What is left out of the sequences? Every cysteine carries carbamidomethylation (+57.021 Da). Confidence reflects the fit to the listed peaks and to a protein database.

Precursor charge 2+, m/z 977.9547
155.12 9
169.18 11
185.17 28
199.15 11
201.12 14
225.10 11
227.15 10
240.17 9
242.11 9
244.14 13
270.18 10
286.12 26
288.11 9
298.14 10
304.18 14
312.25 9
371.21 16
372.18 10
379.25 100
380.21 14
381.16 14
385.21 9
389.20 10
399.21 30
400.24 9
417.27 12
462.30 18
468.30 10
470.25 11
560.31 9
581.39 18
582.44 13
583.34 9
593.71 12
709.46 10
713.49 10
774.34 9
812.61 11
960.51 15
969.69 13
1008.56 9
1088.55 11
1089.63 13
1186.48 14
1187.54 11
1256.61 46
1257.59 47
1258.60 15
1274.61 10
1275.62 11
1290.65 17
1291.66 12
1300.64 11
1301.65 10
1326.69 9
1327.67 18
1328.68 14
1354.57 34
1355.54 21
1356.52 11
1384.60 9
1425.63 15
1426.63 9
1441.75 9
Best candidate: ESSIIAPAPAEDVDT(ph)PPR(+10)
Match confidence: almost certain
Modifications: phosphorylation on T15 and a heavy SILAC label on R18
Calculated mass: 1953.8960 Da
Error: -0.6 ppm
Explained intensity: 56%
Protein: Histone-lysine N-methyltransferase EZH2 (EZH2, Q15910)
Position in protein: 473-490
Protein's organism: Homo sapiens
Explained peaks:
185.17	y_1
379.25	y_3
560.31	y_4
774.34	y_6
1186.48	y_10
1257.59	y_11
1354.57	y_12
1425.63	y_13
713.49	y_13++
304.18	b_3
417.27	b_4
462.30	y_4-H3PO4
1088.55	y_10-H3PO4
1256.61	y_12-H3PO4
1327.67	y_13-H3PO4
199.15	b_2-H2O
286.12	b_3-H2O
399.21	b_4-H2O
389.20	a_4
380.21	y_3 iso1
400.24	b_4-H2O iso1
1187.54	y_10 iso1
1258.60	y_11 iso1
1328.68	y_13-H3PO4 iso1
1355.54	y_12 iso1
1426.63	y_13 iso1

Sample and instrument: The specimen is from Homo sapiens. Tandem mass spectra were obtained on Orbitrap Fusion. Fragments were measured at unit resolution, so match them within 0.5 m/z.